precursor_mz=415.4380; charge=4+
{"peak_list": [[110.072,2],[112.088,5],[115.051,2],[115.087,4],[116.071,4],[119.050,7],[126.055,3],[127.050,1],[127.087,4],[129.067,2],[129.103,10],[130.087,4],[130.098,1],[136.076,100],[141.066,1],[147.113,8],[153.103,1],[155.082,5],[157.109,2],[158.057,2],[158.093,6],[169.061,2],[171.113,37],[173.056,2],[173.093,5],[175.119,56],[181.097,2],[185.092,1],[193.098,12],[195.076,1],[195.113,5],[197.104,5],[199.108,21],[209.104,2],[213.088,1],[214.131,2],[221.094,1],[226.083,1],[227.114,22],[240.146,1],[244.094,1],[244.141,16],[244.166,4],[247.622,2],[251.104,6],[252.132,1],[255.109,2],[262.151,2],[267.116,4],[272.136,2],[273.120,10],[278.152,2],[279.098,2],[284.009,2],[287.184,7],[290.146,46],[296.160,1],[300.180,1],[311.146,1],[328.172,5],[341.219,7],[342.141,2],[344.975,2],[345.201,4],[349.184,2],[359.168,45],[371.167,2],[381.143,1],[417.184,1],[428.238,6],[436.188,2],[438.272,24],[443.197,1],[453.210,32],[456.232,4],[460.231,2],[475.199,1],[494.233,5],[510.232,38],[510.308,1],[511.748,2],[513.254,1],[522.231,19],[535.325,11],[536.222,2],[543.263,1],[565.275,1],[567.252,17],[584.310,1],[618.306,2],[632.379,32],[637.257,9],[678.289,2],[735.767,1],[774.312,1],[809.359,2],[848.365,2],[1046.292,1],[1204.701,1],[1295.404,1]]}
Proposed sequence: SRDYN[Deamidated]GRNQGGYDR (confidence 98%)
PTMs: deamidation on N5; Monoisotopic mass: 1657.7193 Da; Mass error: +2.2 ppm; Bond coverage: 10 of 13; Source protein: RNA-binding protein 3 (RBM3, P98179); Precursor neutral mass: 1657.723 Da; Stretches of unproven order: S1-R2, G6-R7, N8-Q9
Fragment assignments:
112.088  imm. R-NH3
115.051  internal GG
136.076  imm. Y
157.109  y1-H2O
158.093  y1-NH3
173.056  internal N[Deamidated]G
175.119  y1
193.098  internal GY-CO
214.131  internal GR
221.094  internal GY
227.114  b2-NH3
244.141  b2
251.104  internal DY-CO
272.136  y2-H2O
273.120  y2-NH3
279.098  internal DY
290.146  y2
328.172  internal GRN
342.141  b3-NH3
359.168  b3
417.184  b7-NH3^2
436.188  y3-NH3
453.210  y3
456.232  internal GRNQ
494.233  a4
510.232  y4
511.748  y9^2
522.231  b4
567.252  y5
637.257  b5
678.289  y6-NH3
809.359  y7

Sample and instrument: Biological source: Homo sapiens. Conditions of this sample: strain: HEK293T; material: cells; method: Q Exactive, data-dependent MS/MS. The digesting enzyme was trypsin. Spectra were acquired by HCD fragmentation.